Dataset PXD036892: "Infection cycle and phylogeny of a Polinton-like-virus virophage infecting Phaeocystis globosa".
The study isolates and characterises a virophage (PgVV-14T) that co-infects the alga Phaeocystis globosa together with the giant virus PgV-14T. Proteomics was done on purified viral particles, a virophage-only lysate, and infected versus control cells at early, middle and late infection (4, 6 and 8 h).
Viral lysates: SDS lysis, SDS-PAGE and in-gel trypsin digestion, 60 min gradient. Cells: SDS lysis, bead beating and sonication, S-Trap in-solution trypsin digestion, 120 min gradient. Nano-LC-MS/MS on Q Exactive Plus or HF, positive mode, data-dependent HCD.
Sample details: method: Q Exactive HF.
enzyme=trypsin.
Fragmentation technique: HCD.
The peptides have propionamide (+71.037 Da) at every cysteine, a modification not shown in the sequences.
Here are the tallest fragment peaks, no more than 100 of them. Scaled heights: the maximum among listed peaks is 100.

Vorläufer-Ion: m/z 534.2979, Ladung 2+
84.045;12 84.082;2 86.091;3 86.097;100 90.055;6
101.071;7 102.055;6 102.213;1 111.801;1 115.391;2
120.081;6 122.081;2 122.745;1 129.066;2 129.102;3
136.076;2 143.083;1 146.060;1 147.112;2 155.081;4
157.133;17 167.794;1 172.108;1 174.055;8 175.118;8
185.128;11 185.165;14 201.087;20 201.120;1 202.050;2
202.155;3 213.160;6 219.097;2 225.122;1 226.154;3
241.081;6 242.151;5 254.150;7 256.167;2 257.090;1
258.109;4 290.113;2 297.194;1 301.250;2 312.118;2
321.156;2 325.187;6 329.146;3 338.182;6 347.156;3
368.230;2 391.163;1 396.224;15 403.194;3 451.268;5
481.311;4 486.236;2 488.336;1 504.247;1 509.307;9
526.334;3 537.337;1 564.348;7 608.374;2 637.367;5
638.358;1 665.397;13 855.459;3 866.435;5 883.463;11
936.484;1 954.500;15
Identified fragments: y1 +R (175.118) | y2 +Y (338.182) | y3 +L (451.268) | y4 +L (564.348) | y5 +T (665.397) | y6 +W(diox) (883.463) | y7 +A (954.500) | b2 +IA (185.128) | b3 +W(diox) (403.194) | b4 +T (504.247) | y2-NH3 (321.156) | y6-NH3 (866.435) | y7-H2O (936.484) | b4-H2O (486.236) | a2 (157.133) | int. AW(diox) (290.113) | int. AW(diox)T (391.163) | immonium L/I (86.097) | immonium Y (136.076)
Ranking:
1) IAW(diox)TLLYR	0.90
Mods: dioxidation on W3
Theoretical neutral mass: 1066.5811 Da
Bonds covered: 7 of 7
Protein: Large ribosomal subunit protein eL24-related N-terminal domain-containing protein (PANT1444_LOCUS14943, A0A7S0EZX2)